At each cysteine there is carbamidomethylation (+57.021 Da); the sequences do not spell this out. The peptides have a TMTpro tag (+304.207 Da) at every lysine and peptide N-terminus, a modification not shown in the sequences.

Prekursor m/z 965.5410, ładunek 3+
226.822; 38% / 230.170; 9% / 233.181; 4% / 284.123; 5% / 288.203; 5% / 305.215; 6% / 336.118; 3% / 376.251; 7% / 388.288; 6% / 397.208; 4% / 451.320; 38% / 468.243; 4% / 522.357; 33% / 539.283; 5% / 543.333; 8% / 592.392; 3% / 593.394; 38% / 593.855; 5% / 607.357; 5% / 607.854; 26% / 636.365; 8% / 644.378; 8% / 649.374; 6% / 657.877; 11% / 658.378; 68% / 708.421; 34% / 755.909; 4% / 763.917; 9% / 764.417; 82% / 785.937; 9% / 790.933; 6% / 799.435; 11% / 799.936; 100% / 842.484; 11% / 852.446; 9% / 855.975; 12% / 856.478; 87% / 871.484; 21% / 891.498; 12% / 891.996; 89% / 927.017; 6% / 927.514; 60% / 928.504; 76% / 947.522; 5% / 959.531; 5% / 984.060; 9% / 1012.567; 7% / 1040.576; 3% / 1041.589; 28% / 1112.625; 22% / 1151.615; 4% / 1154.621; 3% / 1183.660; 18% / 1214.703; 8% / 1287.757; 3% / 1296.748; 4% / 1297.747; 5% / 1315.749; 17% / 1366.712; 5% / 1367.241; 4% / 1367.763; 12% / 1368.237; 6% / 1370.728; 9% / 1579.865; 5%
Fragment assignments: 451.320 y1 +K, 522.357 y2 +A, 593.394 y3 +A, 708.421 y4 +D, 871.484 y5 +Y, 928.504 y6 +G, 1041.589 y7 +L, 1112.625 y8 +A, 1183.660 y9 +A, 1296.748 y10 +L, 1579.865 y13 +PDA, 376.251 b1 +A, 543.333 b4^2+ +KYN, 1214.703 b5 +E, 607.854 b5^2+, 1315.749 b6 +T, 658.378 b6^2+, 764.417 b8^2+ +PD, 799.936 b9^2+ +A, 856.478 b10^2+ +L, 891.996 b11^2+ +A, 927.514 b12^2+ +A, 984.060 b13^2+ +L, 1012.567 b14^2+ +G, 1151.615 b16^2+ +YD, 1297.747 b6-H2O, 649.374 b6-H2O^2+, 755.909 b8-NH3^2+, 790.933 b9-H2O^2+, 1287.757 a6, 959.531 parent-H2O^3+, 284.123 internal PDA, 336.118 internal GYD, 397.208 internal PDAL, 468.243 internal PDALA, 539.283 internal PDALAA, 305.215 cleaved tag
Proposed sequence: AKYNETPDALAALGYDAAK, very high, 99%
Modifications: only the fixed ones; Elemental formula: C112[13C]21H211N25[15N]6O39; Explained intensity: 81%; From protein: Branched-chain amino acid ABC transporter, amino acid-binding protein (Bd3385, Q6MHZ9); Residues: 291-309; Neutral mass: 2893.601 Da; Stretches of unproven order: K2-N4, P7-D8

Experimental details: Taxonomy: Bdellovibrio bacteriovorus HD100. Proteolysis was carried out with trypsin. Spectra from Orbitrap Fusion Lumos.